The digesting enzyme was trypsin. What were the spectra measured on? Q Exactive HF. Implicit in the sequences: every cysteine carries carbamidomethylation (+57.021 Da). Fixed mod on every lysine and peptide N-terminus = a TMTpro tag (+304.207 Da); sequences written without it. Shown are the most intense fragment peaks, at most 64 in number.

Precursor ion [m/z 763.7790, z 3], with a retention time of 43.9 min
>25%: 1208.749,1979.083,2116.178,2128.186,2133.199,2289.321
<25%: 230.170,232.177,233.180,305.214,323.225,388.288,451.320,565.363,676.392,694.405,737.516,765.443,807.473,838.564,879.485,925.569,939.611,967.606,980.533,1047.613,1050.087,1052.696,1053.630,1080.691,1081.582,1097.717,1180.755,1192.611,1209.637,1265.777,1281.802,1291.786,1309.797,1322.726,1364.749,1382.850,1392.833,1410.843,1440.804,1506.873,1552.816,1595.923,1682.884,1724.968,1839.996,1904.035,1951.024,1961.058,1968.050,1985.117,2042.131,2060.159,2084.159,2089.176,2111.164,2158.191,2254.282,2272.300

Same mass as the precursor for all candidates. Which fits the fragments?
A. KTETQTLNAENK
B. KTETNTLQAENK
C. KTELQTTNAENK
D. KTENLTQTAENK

Best fit: C

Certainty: confident, 99%
Fragment assignments: 305.214 intact tag, 451.320 y1+, 565.363 y2+, 676.392 y3-H2O+, 694.405 y3+, 737.516 b1+, 765.443 y4+, 838.564 b2+, 879.485 y5+, 939.611 a3+, 967.606 b3+, 980.533 y6+, 1052.696 a4+, 1080.691 b4+, 1081.582 y7+, 1180.755 a5+, 1192.611 y8-NH3+, 1208.749 b5+, 1209.637 y8+, 1281.802 a6+, 1291.786 b6-H2O+, 1309.797 b6+, 1322.726 y9+, 1382.850 a7+, 1392.833 b7-H2O+, 1410.843 b7+, 1506.873 b8-H2O+, 1552.816 y11+, 1595.923 b9+, 1724.968 b10+, 2289.321 precursor+